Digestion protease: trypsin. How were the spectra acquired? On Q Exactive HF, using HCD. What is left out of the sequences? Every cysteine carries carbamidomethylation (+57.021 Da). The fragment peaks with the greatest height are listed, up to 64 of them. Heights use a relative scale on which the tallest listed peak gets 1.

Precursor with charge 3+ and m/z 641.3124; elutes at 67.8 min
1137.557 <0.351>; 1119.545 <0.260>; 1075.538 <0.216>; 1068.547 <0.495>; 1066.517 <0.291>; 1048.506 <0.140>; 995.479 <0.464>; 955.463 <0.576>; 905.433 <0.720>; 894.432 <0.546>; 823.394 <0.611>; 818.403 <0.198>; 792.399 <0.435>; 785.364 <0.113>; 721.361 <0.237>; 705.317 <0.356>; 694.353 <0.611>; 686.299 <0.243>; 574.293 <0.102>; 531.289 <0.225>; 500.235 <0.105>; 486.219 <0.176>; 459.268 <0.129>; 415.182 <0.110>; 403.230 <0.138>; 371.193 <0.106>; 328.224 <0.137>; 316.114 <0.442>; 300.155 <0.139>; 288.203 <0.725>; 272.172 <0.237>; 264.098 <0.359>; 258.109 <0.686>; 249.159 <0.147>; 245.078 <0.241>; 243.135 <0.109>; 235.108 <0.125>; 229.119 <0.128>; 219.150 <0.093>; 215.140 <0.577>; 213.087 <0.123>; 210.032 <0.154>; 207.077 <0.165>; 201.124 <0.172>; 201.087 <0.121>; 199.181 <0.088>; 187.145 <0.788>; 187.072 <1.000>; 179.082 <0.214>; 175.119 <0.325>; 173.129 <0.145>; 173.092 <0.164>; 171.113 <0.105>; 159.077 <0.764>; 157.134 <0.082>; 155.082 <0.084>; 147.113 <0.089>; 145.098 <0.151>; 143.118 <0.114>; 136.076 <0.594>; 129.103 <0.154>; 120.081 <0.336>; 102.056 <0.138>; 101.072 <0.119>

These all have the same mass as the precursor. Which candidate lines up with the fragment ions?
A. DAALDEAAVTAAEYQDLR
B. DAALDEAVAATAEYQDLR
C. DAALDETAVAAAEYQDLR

Candidate B.

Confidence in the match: firm
Explained peaks: 101.072 imm(Q), 102.056 imm(E), 136.076 imm(Y), 143.118 AV-CO internal, 145.098 AT-CO internal, 155.082 AT-H2O internal, 159.077 a2, 171.113 AV internal, 173.092 AT internal, 175.119 y1, 187.072 b2, 201.087 EA internal, 201.124 LD-CO internal, 229.119 LD internal, 245.078 DE internal, 258.109 b3, 288.203 y2, 300.155 ALD internal, 316.114 DEA internal, 371.193 b4, 403.230 y3, 415.182 DEAV internal, 486.219 b5, 531.289 y4, 686.299 b7, 694.353 y5, 785.364 b8, 823.394 y6, 894.432 y7, 995.479 y8, 1048.506 y9-H2O, 1066.517 y9, 1119.545 y10-H2O, 1137.557 y10